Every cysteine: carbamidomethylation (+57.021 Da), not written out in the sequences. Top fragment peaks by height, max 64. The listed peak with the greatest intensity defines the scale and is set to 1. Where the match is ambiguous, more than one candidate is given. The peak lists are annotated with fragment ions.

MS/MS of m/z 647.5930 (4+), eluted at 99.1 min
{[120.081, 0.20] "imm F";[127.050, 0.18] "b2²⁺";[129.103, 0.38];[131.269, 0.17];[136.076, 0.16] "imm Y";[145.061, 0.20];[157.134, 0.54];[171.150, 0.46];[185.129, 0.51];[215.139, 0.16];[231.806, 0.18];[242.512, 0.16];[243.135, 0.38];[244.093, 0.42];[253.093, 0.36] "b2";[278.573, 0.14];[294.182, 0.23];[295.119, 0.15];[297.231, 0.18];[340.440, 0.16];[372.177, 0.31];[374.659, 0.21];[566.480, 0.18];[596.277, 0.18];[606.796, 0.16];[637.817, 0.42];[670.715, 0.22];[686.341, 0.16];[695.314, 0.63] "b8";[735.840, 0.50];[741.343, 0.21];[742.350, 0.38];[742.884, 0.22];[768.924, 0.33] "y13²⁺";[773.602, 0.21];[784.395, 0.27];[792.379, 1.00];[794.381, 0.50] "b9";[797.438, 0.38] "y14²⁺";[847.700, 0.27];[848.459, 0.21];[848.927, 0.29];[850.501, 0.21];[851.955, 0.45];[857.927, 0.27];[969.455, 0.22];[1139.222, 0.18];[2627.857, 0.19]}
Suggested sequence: DHIGTGGGVVTGPDLYRVSGKFELL
Chance of being right: 60%
Neutral mass: 2586.343 Da

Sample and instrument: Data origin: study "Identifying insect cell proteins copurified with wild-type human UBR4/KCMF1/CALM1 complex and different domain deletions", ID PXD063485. Taxon: Trichoplusia ni. Experimental condition: strain: High Five cells; material: purified recombinant human UBR4/KCMF1/CALM1 complex with copurified insect proteins; extract: HisTrap affinity and size-exclusion purification. Peptides were generated by digestion with Asp-N. The spectra come from Orbitrap Exploris 480, and fragmentation was by HCD.